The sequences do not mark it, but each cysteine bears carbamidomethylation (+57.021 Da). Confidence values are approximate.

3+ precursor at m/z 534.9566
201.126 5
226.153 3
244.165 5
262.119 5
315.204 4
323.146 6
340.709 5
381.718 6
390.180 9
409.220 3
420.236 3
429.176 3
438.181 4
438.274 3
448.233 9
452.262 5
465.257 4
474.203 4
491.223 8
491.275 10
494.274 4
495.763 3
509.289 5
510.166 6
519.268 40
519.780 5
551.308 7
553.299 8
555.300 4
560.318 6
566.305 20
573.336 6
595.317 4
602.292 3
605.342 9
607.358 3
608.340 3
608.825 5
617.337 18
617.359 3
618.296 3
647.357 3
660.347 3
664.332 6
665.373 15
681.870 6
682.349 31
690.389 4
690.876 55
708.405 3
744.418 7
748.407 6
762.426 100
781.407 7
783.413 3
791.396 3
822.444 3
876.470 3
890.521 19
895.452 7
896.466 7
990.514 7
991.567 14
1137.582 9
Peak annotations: y5 (682.349) | y7++ (448.233) | y4 (553.299) | y6 (781.407) | y7 (895.452) | y5-H2O (664.332) | b8-H2O++ (452.262) | y9++ (555.300) | b4 (494.274) | b6-H2O (690.389) | b5 (607.358) | y3 (438.274) | b6 (708.405) | b7 (822.444) | y11-H2O++ (660.347)
Suggested sequence: HKLDITNVEDYKK
Reliability: secure
Modified residues: none
Theoretical neutral mass: 1601.8413 Da
Explained intensity: 17%
Precursor neutral mass: 1601.848 Da
Order taken from the database: H1-D4, Y11-K13

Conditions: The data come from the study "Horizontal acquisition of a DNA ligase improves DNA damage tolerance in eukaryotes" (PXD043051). Taxon: Adineta vaga. Experimental condition: material: whole animal soluble protein extract. Digest: trypsin. Tandem mass spectra were obtained on timsTOF Pro.